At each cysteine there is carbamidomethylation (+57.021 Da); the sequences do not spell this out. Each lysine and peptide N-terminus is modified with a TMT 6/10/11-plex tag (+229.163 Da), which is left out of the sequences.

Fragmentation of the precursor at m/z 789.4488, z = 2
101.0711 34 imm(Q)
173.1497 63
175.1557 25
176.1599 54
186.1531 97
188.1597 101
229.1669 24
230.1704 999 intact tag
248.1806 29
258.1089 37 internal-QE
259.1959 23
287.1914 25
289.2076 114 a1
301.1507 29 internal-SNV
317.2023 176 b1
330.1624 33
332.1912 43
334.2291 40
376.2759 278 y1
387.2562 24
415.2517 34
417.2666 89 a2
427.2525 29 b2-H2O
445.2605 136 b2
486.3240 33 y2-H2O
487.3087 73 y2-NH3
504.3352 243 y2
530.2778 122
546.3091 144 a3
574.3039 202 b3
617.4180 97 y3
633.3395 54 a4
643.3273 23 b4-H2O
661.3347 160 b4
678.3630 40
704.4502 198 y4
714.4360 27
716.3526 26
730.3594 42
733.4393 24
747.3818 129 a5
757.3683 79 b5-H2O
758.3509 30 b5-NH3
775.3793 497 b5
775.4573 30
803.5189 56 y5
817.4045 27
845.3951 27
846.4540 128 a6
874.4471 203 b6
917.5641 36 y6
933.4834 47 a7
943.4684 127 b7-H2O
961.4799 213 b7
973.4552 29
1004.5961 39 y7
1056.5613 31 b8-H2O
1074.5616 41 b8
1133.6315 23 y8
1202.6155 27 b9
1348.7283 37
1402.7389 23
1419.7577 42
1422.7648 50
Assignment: SQESNVSIQK (prob. 99%)
Modifications: only the fixed ones
Precursor error: +0.3 ppm
Cleavages seen: 9 of 9
From protein: Thyroid receptor-interacting protein 11 (TRIP11, Q15643)
Residues: 595-604
Protein's organism: Homo sapiens
Measured neutral mass: 1576.883 Da
Residues whose order the peaks leave open: none

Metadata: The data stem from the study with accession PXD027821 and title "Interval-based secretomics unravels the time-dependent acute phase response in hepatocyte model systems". The material is from Homo sapiens. Experimental condition: material: secretome (cell culture supernatant). Proteolysis: trypsin. The instrument was Q Exactive.